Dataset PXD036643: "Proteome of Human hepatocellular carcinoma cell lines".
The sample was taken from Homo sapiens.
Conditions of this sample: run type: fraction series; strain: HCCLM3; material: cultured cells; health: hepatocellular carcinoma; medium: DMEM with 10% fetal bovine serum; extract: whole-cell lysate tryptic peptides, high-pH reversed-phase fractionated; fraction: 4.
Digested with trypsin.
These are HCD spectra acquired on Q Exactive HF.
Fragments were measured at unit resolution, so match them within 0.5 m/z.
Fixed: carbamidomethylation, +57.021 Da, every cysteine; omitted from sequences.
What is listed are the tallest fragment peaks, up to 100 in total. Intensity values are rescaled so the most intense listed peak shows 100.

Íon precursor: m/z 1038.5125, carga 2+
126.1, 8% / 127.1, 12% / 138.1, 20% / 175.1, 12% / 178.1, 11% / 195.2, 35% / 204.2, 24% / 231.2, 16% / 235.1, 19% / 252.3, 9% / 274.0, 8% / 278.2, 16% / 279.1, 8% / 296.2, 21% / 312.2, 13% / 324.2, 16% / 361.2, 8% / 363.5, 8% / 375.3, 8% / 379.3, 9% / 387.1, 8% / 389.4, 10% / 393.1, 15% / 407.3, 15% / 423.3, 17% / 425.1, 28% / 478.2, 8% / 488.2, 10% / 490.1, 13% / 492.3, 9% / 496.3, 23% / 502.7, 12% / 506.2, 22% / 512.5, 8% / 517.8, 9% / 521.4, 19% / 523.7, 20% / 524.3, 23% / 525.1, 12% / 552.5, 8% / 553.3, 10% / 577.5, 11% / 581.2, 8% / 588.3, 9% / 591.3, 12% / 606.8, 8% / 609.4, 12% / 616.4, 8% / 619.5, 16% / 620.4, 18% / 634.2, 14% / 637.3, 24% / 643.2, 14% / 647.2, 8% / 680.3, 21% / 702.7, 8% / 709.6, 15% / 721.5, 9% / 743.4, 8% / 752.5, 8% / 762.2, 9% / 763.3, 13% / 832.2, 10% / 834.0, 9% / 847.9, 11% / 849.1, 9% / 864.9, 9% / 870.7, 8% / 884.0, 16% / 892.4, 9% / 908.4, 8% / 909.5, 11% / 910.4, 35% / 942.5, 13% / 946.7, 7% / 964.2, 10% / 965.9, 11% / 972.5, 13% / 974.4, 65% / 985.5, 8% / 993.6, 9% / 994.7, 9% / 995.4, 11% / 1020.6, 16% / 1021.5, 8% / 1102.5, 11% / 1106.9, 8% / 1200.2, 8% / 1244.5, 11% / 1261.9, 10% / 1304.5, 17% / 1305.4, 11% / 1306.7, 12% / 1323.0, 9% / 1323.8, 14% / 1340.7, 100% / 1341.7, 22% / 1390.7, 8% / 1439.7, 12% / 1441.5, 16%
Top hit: GHTEVIVPHLTESYNSHR (near certain)
Modified residues: none; Molecular formula: C90H138N28O29; Share of listed intensity explained: 28%; Backbone bonds with an ion: 10 of 17; Organism: Homo sapiens; Measured neutral mass: 2075.010 Da
Fragment ions: {"175.1": "y1", "195.2": "b2", "278.2": "b3-H2O", "296.2": "b3", "312.2": "y2", "407.3": "b4-H2O", "425.1": "b4", "496.3": "a5 or y4-NH3", "506.2": "b5-H2O", "524.3": "b5", "609.4": "a6", "637.3": "b6", "763.3": "y6", "892.4": "y7", "1340.7": "y11", "1341.7": "y11 M+1", "1439.7": "y12"}